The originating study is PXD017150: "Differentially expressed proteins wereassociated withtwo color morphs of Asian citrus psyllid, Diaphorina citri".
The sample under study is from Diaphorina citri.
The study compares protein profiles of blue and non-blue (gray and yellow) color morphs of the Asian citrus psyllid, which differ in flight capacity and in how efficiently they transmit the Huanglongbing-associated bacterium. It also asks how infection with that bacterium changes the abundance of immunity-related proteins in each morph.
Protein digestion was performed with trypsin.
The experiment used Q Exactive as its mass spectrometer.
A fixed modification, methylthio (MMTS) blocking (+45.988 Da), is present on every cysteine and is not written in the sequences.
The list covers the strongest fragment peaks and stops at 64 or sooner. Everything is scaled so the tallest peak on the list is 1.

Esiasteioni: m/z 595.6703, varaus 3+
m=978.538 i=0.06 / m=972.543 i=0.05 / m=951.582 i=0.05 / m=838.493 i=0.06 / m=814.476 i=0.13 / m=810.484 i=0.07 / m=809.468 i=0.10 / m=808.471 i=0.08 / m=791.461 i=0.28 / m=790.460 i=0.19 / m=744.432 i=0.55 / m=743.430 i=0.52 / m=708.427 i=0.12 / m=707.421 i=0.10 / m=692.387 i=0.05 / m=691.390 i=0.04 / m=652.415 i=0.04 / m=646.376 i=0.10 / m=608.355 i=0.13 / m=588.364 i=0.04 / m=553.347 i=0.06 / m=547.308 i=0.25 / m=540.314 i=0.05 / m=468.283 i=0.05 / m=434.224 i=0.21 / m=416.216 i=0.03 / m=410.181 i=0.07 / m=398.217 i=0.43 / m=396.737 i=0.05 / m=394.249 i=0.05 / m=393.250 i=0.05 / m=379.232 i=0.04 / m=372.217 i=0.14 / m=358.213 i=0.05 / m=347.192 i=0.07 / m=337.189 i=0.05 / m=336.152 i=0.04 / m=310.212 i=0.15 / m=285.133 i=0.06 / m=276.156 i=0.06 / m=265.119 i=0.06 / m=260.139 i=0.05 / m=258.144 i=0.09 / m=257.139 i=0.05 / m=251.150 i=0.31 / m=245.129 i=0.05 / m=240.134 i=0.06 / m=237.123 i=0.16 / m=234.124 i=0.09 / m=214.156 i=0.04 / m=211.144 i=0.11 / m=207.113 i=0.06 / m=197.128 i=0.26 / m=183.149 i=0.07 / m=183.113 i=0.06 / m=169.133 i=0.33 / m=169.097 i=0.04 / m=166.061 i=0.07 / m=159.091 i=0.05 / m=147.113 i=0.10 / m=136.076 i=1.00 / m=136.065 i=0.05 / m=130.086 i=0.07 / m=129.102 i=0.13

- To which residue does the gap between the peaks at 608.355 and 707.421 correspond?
  The separation is 99.066, consistent with valine (V) at residue mass 99.068.

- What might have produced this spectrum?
  * IHFPLVTYAPVISAEK, 99%

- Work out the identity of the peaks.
  147.11,y1 +K
276.16,y2 +E
347.19,y3 +A
434.22,y4 +S
547.31,y5 +I
646.38,y6 +V
743.43,y7 +P
372.22,y7(2+)
251.15,b2 +IH
398.22,b3 +F
608.36,b5 +PL
707.42,b6 +V
808.47,b7 +T
129.10,y1-H2O
130.09,y1-NH3
258.14,y2-H2O
416.22,y4-H2O
790.46,b7-H2O
169.10,internal-AP
169.13,internal-PV-CO
183.15,internal-PL-CO
197.13,internal-PV
211.14,internal-PL
237.12,internal-TY-CO
245.13,internal-FP
257.14,internal-HF-CO
265.12,internal-TY
285.13,internal-HF
310.21,internal-PLV
336.15,internal-TYA
358.21,internal-FPL
468.28,internal-PVISA
136.08,Y immonium

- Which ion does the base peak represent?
  m/z 136.076 is Y immonium: the immonium ion of tyrosine.

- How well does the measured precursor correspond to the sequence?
  Calculated m/z: 595.6697; error: +1.0 ppm.

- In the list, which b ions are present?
  b2, b3, b5, b6 and b7.

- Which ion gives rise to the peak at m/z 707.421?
  The peak at m/z 707.421 is b6: the first 6 residues (IHFPLV), charge 1+.